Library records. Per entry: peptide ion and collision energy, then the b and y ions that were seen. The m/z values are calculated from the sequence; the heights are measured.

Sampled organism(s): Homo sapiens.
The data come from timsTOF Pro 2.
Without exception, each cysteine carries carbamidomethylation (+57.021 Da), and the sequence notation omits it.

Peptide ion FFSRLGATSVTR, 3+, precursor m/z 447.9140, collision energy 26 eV
462.267 ... 755 "y4"
480.783 ... 524 "y9^2"
524.299 ... 682 "y10^2"
597.833 ... 999 "y11^2"
691.373 ... 268 "y7"
779.420 ... 134 "b7"
967.500 ... 134 "b9"

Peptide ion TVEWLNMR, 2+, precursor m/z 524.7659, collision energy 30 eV
201.123 ... 558 "b2"
306.159 ... 675 "y2"
330.166 ... 248 "b3"
420.202 ... 448 "y3"
533.286 ... 523 "y4"
629.329 ... 165 "b5"
719.366 ... 730 "y5"
848.408 ... 999 "y6"

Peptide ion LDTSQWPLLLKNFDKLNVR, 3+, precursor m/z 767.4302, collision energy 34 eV
229.118 ... 999 "b2"
330.166 ... 273 "b3"
446.256 ... 565 "y7^2"
501.314 ... 490 "y4"
503.277 ... 254 "y8^2"
545.257 ... 226 "b5"
567.325 ... 999 "y9^2"
623.867 ... 792 "y10^2"
629.409 ... 443 "y5"
680.409 ... 698 "y11^2"
705.393 ... 104 "b12^2"
731.336 ... 330 "b6"
736.951 ... 386 "y12^2"
744.436 ... 226 "y6"
785.477 ... 820 "y13^2"
878.517 ... 509 "y14^2"
891.505 ... 320 "y7"
942.546 ... 113 "y15^2"
986.062 ... 829 "y16^2"
1036.586 ... 716 "y17^2"
1054.557 ... 94 "b9"
1094.100 ... 236 "y18^2"
1133.643 ... 434 "y9"

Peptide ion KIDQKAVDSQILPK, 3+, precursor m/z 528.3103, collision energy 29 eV
244.166 ... 999 "y2"
342.706 ... 578 "b6^2"
357.213 ... 320 "b3"
357.250 ... 94 "y3"
392.240 ... 187 "b7^2"
470.334 ... 156 "y4"
485.272 ... 86 "b4"
493.269 ... 164 "b9^2"
549.830 ... 86 "y10^2"
557.299 ... 382 "b10^2"
598.392 ... 336 "y5"
613.367 ... 211 "b5"
613.841 ... 343 "b11^2"
613.859 ... 180 "y11^2"
671.372 ... 382 "y12^2"
684.404 ... 234 "b6"
685.424 ... 78 "y6"
727.914 ... 180 "y13^2"
783.472 ... 86 "b7"
800.451 ... 180 "y7"
899.520 ... 172 "y8"
970.557 ... 78 "y9"
1098.652 ... 86 "y10"
1113.590 ... 78 "b10"

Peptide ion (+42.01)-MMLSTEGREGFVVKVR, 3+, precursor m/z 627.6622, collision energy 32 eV
305.099 ... 999 "b2"
402.282 ... 366 "y3"
418.183 ... 237 "b3"
501.351 ... 386 "y4"
545.330 ... 415 "y9^2"
573.841 ... 583 "y10^2"
600.419 ... 663 "y5"
638.362 ... 129 "y11^2"
688.886 ... 583 "y12^2"
732.402 ... 999 "y13^2"
788.944 ... 376 "y14^2"
804.509 ... 247 "y7"
854.464 ... 119 "y15^2"

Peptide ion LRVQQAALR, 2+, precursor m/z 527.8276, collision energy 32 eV
288.203 ... 579 "y2"
369.261 ... 421 "b3"
430.277 ... 96 "y4"
497.319 ... 596 "b4"
558.336 ... 175 "y5"
625.378 ... 394 "b5"
686.394 ... 999 "y6"
696.415 ... 105 "b6"
767.452 ... 491 "b7"
785.463 ... 245 "y7"
880.536 ... 657 "b8"

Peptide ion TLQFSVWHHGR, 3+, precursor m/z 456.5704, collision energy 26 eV
346.672 ... 655 "y5^2"
369.199 ... 422 "y3"
439.723 ... 455 "y7^2"
506.258 ... 222 "y4"
513.257 ... 888 "y8^2"
568.785 ... 533 "b9^2"
577.286 ... 999 "y9^2"
633.828 ... 266 "y10^2"
692.338 ... 488 "y5"
791.406 ... 133 "y6"
862.446 ... 311 "b7"
878.438 ... 278 "y7"

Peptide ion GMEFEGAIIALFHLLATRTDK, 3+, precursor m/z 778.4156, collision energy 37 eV
318.112 ... 892 "b3"
594.223 ... 375 "b5"
601.338 ... 696 "y10^2"
620.336 ... 999 "y5"
722.281 ... 678 "b7"
806.483 ... 232 "y14^2"
842.001 ... 518 "y15^2"
870.512 ... 660 "y16^2"
917.541 ... 464 "y8"
1008.568 ... 428 "y18^2"
1073.089 ... 178 "y19^2"
1314.753 ... 232 "y11"
1385.790 ... 999 "y12"

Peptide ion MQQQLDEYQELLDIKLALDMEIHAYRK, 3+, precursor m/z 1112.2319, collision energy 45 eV
260.106 ... 999 "b2"
516.224 ... 169 "b4"
629.308 ... 324 "b5"
730.390 ... 143 "y12^2"
873.377 ... 272 "b7"
1086.098 ... 130 "y18^2"
1150.128 ... 779 "y19^2"
1164.499 ... 856 "b9"
1231.659 ... 454 "y20^2"
1353.694 ... 130 "y22^2"
1399.691 ... 130 "b23^2"
1410.236 ... 260 "y23^2"
1474.265 ... 597 "y24^2"
1538.295 ... 389 "y25^2"
1594.791 ... 545 "b26^2"

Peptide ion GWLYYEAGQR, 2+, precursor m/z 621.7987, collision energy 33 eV
244.108 ... 525 "b2"
303.178 ... 999 "y2"
357.192 ... 781 "b3"
360.199 ... 474 "y3"
431.236 ... 679 "y4"
560.279 ... 602 "y5"
723.342 ... 743 "y6"
886.405 ... 960 "y7"
999.489 ... 538 "y8"